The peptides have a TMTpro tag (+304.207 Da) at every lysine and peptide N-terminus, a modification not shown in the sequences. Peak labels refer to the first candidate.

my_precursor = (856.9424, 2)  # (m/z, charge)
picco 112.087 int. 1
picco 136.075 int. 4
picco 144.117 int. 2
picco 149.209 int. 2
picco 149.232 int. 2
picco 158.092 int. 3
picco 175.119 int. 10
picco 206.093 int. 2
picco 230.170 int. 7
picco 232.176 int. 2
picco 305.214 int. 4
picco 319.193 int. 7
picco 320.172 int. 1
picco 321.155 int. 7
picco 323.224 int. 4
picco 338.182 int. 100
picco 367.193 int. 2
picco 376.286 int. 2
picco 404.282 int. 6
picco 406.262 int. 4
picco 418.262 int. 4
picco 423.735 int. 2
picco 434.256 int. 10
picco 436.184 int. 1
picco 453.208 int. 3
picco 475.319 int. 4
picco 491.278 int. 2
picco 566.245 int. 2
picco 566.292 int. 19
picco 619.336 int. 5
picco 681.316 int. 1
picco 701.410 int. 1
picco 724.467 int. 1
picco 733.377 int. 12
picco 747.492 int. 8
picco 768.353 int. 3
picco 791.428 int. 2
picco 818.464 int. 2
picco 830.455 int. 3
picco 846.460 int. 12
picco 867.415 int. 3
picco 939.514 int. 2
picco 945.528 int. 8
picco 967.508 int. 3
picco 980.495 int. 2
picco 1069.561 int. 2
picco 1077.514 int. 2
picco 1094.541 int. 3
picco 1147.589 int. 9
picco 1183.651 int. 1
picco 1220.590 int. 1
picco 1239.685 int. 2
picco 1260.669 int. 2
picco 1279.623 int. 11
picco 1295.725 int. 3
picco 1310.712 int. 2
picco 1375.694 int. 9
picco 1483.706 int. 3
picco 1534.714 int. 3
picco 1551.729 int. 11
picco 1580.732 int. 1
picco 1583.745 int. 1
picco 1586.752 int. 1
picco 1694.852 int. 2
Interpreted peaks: 112.087 is R-NH3 immonium, 136.075 is Y immonium, 158.092 is y1-NH3, 175.119 is y1, 305.214 is intact tag, 320.172 is y2-H2O, 321.155 is y2-NH3, 338.182 is y2, 406.262 is a1, 434.256 is b1, 436.184 is y3-NH3, 453.208 is y3, 491.278 is b2, 566.292 is y4, 619.336 is b3, 681.316 is y5, 733.377 is b4, 768.353 is y6, 818.464 is a5, 846.460 is b5, 867.415 is y7, 945.528 is b6, 980.495 is y8, 1077.514 is y9-NH3, 1094.541 is y9, 1147.589 is b8, 1260.669 is b9, 1279.623 is y11, 1375.694 is b10
Peptide candidates:
1. EGQNLVSDIDYR (prob. 0.99)
Modifications: only the fixed ones
Chemical formula: C67[13C]7H118N18[15N]2O26
Precursor mass error: +0.0 ppm
Intensity explained: 71%
Backbone bonds with an ion: 11 of 11
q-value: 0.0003

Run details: Sampled organism(s): Mus musculus. Sample details: strain: C57BL/6J; genotype: wild type; mixed in run: ages 6, 15, 24 and 30 months. Digestion enzyme: trypsin. These spectra were measured on Orbitrap Fusion Lumos.